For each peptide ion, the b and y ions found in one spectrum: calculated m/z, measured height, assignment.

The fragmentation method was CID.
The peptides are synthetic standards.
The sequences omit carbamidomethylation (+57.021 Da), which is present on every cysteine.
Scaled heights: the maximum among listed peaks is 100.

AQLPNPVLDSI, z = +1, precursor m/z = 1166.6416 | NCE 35
m/z = 854.462 | I = 100 | ion = y8
m/z = 643.366 | I = 48 | ion = y6
m/z = 967.546 | I = 46 | ion = y9
m/z = 833.488 | I = 36 | ion = b8
m/z = 948.515 | I = 34 | ion = b9
m/z = 720.404 | I = 30 | ion = b7
m/z = 1035.547 | I = 26 | ion = b10
m/z = 524.283 | I = 3 | ion = b5
m/z = 757.409 | I = 2 | ion = y7

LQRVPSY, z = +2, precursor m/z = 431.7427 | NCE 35
m/z = 497.319 | I = 100 | ion = b4
m/z = 366.166 | I = 79 | ion = y3
m/z = 621.336 | I = 51 | ion = y5
m/z = 681.404 | I = 41 | ion = b6
m/z = 341.206 | I = 38 | ion = b6^2
m/z = 182.081 | I = 21 | ion = y1
m/z = 242.150 | I = 19 | ion = b2
m/z = 297.690 | I = 16 | ion = b5^2
m/z = 749.394 | I = 12 | ion = y6
m/z = 398.251 | I = 11 | ion = b3
m/z = 375.201 | I = 7 | ion = y6^2
m/z = 465.234 | I = 7 | ion = y4
m/z = 269.113 | I = 5 | ion = y2
m/z = 249.163 | I = 3 | ion = b4^2
m/z = 594.372 | I = 3 | ion = b5
m/z = 311.171 | I = 1 | ion = y5^2

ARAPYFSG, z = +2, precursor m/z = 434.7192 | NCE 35
m/z = 397.203 | I = 100 | ion = b7^2
m/z = 706.367 | I = 58 | ion = b6
m/z = 163.071 | I = 27 | ion = y2
m/z = 559.299 | I = 17 | ion = b5
m/z = 353.687 | I = 11 | ion = b6^2
m/z = 310.140 | I = 8 | ion = y3
m/z = 641.293 | I = 5 | ion = y6
m/z = 228.146 | I = 4 | ion = b2
m/z = 396.235 | I = 4 | ion = b4
m/z = 299.183 | I = 3 | ion = b3
m/z = 570.256 | I = 3 | ion = y5
m/z = 399.201 | I = 2 | ion = y7^2
m/z = 793.399 | I = 1 | ion = b7

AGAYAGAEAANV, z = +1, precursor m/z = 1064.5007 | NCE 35
m/z = 833.379 | I = 100 | ion = b10
m/z = 947.422 | I = 65 | ion = b11
m/z = 762.342 | I = 61 | ion = b9
m/z = 691.305 | I = 36 | ion = b8
m/z = 702.342 | I = 16 | ion = y8
m/z = 562.262 | I = 10 | ion = b7
m/z = 865.405 | I = 8 | ion = y9
m/z = 574.283 | I = 7 | ion = y6
m/z = 631.305 | I = 7 | ion = y7
m/z = 434.203 | I = 3 | ion = b5
m/z = 491.225 | I = 3 | ion = b6
m/z = 363.166 | I = 2 | ion = b4
m/z = 503.246 | I = 2 | ion = y5
m/z = 936.442 | I = 2 | ion = y10
m/z = 993.464 | I = 2 | ion = y11

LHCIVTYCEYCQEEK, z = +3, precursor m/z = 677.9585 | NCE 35
m/z = 943.381 | I = 100 | ion = b14^2
m/z = 856.351 | I = 61 | ion = y6
m/z = 693.287 | I = 56 | ion = y5
m/z = 573.216 | I = 46 | ion = y8^2
m/z = 985.393 | I = 45 | ion = y7
m/z = 588.762 | I = 41 | ion = b9^2
m/z = 705.271 | I = 38 | ion = y10^2
m/z = 623.333 | I = 35 | ion = b5
m/z = 524.265 | I = 31 | ion = b4
m/z = 654.747 | I = 31 | ion = y9^2
m/z = 878.860 | I = 31 | ion = b13^2
m/z = 887.444 | I = 28 | ion = b7
m/z = 1145.424 | I = 27 | ion = y8
m/z = 814.339 | I = 26 | ion = b12^2
m/z = 724.381 | I = 24 | ion = b6
m/z = 750.309 | I = 24 | ion = b11^2
m/z = 428.679 | I = 22 | ion = y6^2
m/z = 1176.518 | I = 22 | ion = b9
m/z = 670.294 | I = 21 | ion = b10^2
m/z = 444.226 | I = 15 | ion = b7^2
m/z = 533.257 | I = 15 | ion = y4
m/z = 1047.475 | I = 13 | ion = b8
m/z = 405.198 | I = 11 | ion = y3
m/z = 493.200 | I = 11 | ion = y7^2
m/z = 754.805 | I = 10 | ion = y11^2
m/z = 347.147 | I = 8 | ion = y5^2
m/z = 276.155 | I = 7 | ion = y2
m/z = 891.363 | I = 5 | ion = y13^2
m/z = 362.694 | I = 4 | ion = b6^2
m/z = 1339.581 | I = 4 | ion = b10
m/z = 959.892 | I = 3 | ion = y14^2
m/z = 251.150 | I = 2 | ion = b2
m/z = 267.132 | I = 2 | ion = y4^2
m/z = 811.347 | I = 2 | ion = y12^2
m/z = 1308.487 | I = 2 | ion = y9
m/z = 1409.535 | I = 2 | ion = y10
m/z = 411.181 | I = 1 | ion = b3

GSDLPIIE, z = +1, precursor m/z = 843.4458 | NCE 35
m/z = 696.393 | I = 100 | ion = b7
m/z = 471.281 | I = 83 | ion = y4
m/z = 583.309 | I = 32 | ion = b6
m/z = 261.145 | I = 5 | ion = y2
m/z = 584.365 | I = 5 | ion = y5
m/z = 470.225 | I = 4 | ion = b5
m/z = 373.172 | I = 2 | ion = b4

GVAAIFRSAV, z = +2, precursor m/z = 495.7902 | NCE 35
m/z = 437.251 | I = 100 | ion = b9^2
m/z = 579.325 | I = 84 | ion = y5
m/z = 412.255 | I = 51 | ion = b5
m/z = 873.494 | I = 38 | ion = b9
m/z = 692.409 | I = 37 | ion = y6
m/z = 467.279 | I = 25 | ion = y9^2
m/z = 299.171 | I = 23 | ion = b4
m/z = 417.745 | I = 23 | ion = y8^2
m/z = 715.425 | I = 21 | ion = b7
m/z = 432.257 | I = 17 | ion = y4
m/z = 834.483 | I = 15 | ion = y8
m/z = 763.446 | I = 14 | ion = y7
m/z = 559.324 | I = 12 | ion = b6
m/z = 228.134 | I = 10 | ion = b3
m/z = 802.457 | I = 8 | ion = b8
m/z = 276.155 | I = 6 | ion = y3
m/z = 401.732 | I = 4 | ion = b8^2
m/z = 157.097 | I = 3 | ion = b2
m/z = 346.708 | I = 3 | ion = y6^2
m/z = 358.216 | I = 3 | ion = b7^2
m/z = 189.123 | I = 2 | ion = y2
m/z = 382.227 | I = 2 | ion = y7^2

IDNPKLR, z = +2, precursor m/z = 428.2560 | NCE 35
m/z = 314.200 | I = 100 | ion = y5^2
m/z = 371.714 | I = 89 | ion = y6^2
m/z = 513.351 | I = 57 | ion = y4
m/z = 627.394 | I = 34 | ion = y5
m/z = 416.298 | I = 33 | ion = y3
m/z = 175.119 | I = 21 | ion = y1
m/z = 229.118 | I = 19 | ion = b2
m/z = 742.421 | I = 15 | ion = y6
m/z = 257.179 | I = 12 | ion = y4^2
m/z = 288.203 | I = 12 | ion = y2
m/z = 343.161 | I = 10 | ion = b3
m/z = 681.393 | I = 7 | ion = b6
m/z = 341.200 | I = 3 | ion = b6^2
m/z = 568.309 | I = 3 | ion = b5
m/z = 284.658 | I = 1 | ion = b5^2

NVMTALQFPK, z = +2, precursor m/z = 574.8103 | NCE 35
m/z = 935.502 | I = 100 | ion = y8
m/z = 804.461 | I = 42 | ion = y7
m/z = 391.234 | I = 24 | ion = y3
m/z = 214.119 | I = 22 | ion = b2
m/z = 632.377 | I = 21 | ion = y5
m/z = 703.414 | I = 17 | ion = y6
m/z = 345.159 | I = 14 | ion = b3
m/z = 758.387 | I = 14 | ion = b7
m/z = 519.293 | I = 13 | ion = y4
m/z = 517.244 | I = 10 | ion = b5
m/z = 446.207 | I = 9 | ion = b4
m/z = 468.255 | I = 9 | ion = y8^2
m/z = 630.328 | I = 9 | ion = b6
m/z = 905.455 | I = 9 | ion = b8
m/z = 244.166 | I = 6 | ion = y2
m/z = 517.789 | I = 6 | ion = y9^2
m/z = 1002.508 | I = 3 | ion = b9
m/z = 316.692 | I = 2 | ion = y5^2

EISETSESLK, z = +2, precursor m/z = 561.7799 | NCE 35
m/z = 664.351 | I = 100 | ion = y6
m/z = 440.717 | I = 67 | ion = y8^2
m/z = 880.426 | I = 63 | ion = y8
m/z = 347.229 | I = 21 | ion = y3
m/z = 793.394 | I = 18 | ion = y7
m/z = 476.271 | I = 16 | ion = y4
m/z = 243.134 | I = 10 | ion = b2
m/z = 260.197 | I = 4 | ion = y2
m/z = 459.209 | I = 2 | ion = b4
m/z = 647.288 | I = 2 | ion = b6
m/z = 776.331 | I = 2 | ion = b7
m/z = 497.259 | I = 1 | ion = y9^2
m/z = 863.363 | I = 1 | ion = b8

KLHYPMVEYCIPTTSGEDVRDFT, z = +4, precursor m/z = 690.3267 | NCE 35
m/z = 881.400 | I = 100 | ion = y7
m/z = 717.849 | I = 30 | ion = b11^2
m/z = 831.391 | I = 16 | ion = b21^3
m/z = 661.307 | I = 12 | ion = b10^2
m/z = 719.346 | I = 10 | ion = y13^2
m/z = 669.650 | I = 7 | ion = b17^3
m/z = 741.015 | I = 7 | ion = b19^3
m/z = 867.423 | I = 7 | ion = b14^2
m/z = 435.239 | I = 6 | ion = b7^2
m/z = 581.292 | I = 6 | ion = b9^2
m/z = 662.804 | I = 6 | ion = y12^2
m/z = 752.357 | I = 6 | ion = y6
m/z = 816.899 | I = 6 | ion = b13^2
m/z = 910.939 | I = 6 | ion = b15^2
m/z = 939.450 | I = 6 | ion = b16^2
m/z = 538.262 | I = 5 | ion = y4
m/z = 1061.485 | I = 5 | ion = b18^2
m/z = 499.760 | I = 4 | ion = b8^2
m/z = 637.330 | I = 4 | ion = y5
m/z = 707.992 | I = 4 | ion = b18^3
m/z = 938.421 | I = 4 | ion = y8
m/z = 544.935 | I = 3 | ion = b13^3
m/z = 793.049 | I = 3 | ion = b20^3
m/z = 869.470 | I = 3 | ion = b7
m/z = 513.230 | I = 2 | ion = y9^2
m/z = 542.309 | I = 2 | ion = b4
m/z = 563.754 | I = 2 | ion = y10^2
m/z = 607.629 | I = 2 | ion = b15^3
m/z = 877.402 | I = 2 | ion = y22^3
m/z = 998.513 | I = 2 | ion = b8
m/z = 385.705 | I = 1 | ion = b6^2
m/z = 469.714 | I = 1 | ion = y8^2
m/z = 626.636 | I = 1 | ion = b16^3
m/z = 639.361 | I = 1 | ion = b5
m/z = 770.402 | I = 1 | ion = b6
m/z = 1025.453 | I = 1 | ion = y9